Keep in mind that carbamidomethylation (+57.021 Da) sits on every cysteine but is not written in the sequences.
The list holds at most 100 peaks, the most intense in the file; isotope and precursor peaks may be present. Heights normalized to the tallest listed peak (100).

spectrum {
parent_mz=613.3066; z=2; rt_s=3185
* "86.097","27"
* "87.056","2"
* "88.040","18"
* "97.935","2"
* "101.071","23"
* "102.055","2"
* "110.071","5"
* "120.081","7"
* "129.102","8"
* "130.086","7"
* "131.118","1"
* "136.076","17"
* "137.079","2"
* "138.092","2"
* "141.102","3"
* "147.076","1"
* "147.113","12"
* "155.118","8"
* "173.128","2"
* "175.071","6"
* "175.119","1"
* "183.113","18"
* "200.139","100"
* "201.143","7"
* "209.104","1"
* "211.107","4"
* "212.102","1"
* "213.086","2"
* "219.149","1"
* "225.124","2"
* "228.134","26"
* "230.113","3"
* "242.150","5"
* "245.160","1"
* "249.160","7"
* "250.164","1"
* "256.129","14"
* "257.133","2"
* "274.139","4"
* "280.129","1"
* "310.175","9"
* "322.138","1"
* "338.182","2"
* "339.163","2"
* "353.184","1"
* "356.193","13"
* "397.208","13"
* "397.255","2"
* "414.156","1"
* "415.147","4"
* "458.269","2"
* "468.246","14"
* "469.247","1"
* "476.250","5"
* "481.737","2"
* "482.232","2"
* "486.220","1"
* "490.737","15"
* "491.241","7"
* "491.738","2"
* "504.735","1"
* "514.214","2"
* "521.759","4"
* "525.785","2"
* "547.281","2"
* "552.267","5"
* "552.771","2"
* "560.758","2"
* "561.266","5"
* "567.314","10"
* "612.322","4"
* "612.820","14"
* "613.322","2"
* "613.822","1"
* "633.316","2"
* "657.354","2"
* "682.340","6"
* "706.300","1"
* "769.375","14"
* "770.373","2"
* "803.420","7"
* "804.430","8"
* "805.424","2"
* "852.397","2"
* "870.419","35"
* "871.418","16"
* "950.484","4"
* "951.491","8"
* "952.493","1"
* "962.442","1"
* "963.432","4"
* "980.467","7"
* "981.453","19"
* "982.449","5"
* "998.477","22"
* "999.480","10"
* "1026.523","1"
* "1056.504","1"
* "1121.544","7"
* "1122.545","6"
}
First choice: NLQTSDVASYK
Match confidence: 99%
Could also be: none in contention
PTMs: none
Protein's organism: Nematostella vectensis
Residues whose order the peaks leave open: N1-L2
Marked peaks:
Imm-L/I: 86.10
a_1: 87.06
Imm-D: 88.04
Imm-Q: 101.07
y_1-H2O: 129.10
y_1-NH3: 130.09
Imm-Y: 136.08
Imm-Y isotope: 137.08
y_1: 147.11
a_2: 200.14
a_2 isotope: 201.14
b_2-NH3: 211.11
internal QT-H2O: 212.10
b_2: 228.13
internal QT: 230.11
internal LQ: 242.15
y_2: 310.18
internal ASY: 322.14
b_3-H2O: 338.18
b_3-NH3: 339.16
b_3: 356.19
y_3: 397.21
y_4: 468.25
y_4 isotope: 469.25
y_9-H2O^2+: 490.74
y_9-H2O^2+ isotope: 491.24
y_9-H2O^2+ 2nd isotope: 491.74
y_10-H2O^2+: 547.28
y_5: 567.31
y_6: 682.34
y_7: 769.38
y_7 isotope: 770.37
y_8: 870.42
y_8 isotope: 871.42
y_9-H2O: 980.47
y_9-NH3: 981.45
y_9-NH3 isotope: 982.45
y_9: 998.48
y_9 isotope: 999.48

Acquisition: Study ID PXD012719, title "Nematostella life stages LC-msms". Organism: Nematostella vectensis. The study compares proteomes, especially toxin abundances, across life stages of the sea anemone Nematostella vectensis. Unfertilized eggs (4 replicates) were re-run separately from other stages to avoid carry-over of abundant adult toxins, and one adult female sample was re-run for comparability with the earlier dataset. The proteins were cleaved with trypsin. Spectra were acquired by HCD fragmentation; the instrument was Q Exactive.